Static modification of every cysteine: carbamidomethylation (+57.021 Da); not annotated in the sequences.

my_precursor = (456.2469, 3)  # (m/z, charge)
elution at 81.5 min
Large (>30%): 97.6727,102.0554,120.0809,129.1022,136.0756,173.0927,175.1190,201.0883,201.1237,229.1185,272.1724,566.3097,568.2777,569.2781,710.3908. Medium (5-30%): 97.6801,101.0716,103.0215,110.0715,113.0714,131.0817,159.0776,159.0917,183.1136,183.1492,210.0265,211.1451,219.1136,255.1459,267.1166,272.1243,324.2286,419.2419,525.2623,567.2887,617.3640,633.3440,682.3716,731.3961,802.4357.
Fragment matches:
175.1190 y1 +R
272.1724 y2 +P
419.2419 y3 +F
566.3097 y4 +F
633.3440 y11++
159.0776 b2 +TG
255.1459 y2-NH3
131.0817 a2
101.0716 Imm-Q
120.0809 Imm-F
First choice: TGSRLTGQFFPR (prob. 99%)
Modifications: none
Elemental formula: C61H95N19O17
Theoretical neutral mass: 1365.7153 Da
Error: +2.6 ppm
Precursor neutral mass: 1365.719 Da
Order not fixed by the main ion series: S3-Q8

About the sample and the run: The study covers Leishmania tarentolae and Trypanosoma cruzi cruzi. The proteins were cleaved with trypsin. Mass spectrometer: Q Exactive. Fragmentation method: HCD.